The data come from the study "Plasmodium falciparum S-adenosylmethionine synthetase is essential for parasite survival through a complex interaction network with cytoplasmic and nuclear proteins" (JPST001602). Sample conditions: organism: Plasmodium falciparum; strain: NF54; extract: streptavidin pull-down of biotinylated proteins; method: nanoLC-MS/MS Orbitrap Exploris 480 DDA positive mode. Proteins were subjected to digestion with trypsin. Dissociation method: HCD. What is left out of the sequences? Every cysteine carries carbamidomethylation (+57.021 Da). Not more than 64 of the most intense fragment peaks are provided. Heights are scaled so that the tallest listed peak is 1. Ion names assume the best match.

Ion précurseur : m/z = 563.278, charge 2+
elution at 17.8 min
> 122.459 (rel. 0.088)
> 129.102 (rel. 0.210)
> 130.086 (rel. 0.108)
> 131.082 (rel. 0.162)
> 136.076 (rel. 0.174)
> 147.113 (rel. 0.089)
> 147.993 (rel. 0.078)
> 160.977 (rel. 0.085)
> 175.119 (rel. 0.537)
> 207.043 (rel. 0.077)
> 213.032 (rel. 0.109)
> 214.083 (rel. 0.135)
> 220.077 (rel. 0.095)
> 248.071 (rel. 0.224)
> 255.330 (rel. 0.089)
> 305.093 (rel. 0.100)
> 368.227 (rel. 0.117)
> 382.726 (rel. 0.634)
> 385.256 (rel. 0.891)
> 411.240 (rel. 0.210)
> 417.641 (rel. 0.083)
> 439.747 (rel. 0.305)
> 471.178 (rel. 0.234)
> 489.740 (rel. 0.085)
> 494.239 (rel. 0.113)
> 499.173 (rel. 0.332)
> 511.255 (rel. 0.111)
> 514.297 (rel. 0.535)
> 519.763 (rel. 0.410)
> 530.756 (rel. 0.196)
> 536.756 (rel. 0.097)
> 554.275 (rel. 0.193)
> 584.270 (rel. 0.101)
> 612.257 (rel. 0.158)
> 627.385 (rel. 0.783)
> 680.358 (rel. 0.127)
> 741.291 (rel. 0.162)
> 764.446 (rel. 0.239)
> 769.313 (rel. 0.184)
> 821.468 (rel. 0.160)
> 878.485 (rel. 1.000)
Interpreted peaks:
- y1, 175.119
- y3, 385.256
- y4, 514.297
- y5, 627.385
- y6, 764.446
- y6 2+, 382.726
- y7, 821.468
- y7 2+, 411.240
- y8, 878.485
- y8 2+, 439.747
- y9 2+, 519.763
- b2, 248.071
- b3, 305.093
- b5, 499.173
- b6, 612.257
- y3-NH3, 368.227
- y9-NH3 2+, 511.255
- a2, 220.077
- a5, 471.178
- precursor-H2O 2+, 554.275
Peptide call: SCGGHLEPLR [near certain]
Mods: only the fixed ones | Chemical formula: C46H76N16O15S | Matched intensity: 74% | Precursor neutral mass: 1124.541 Da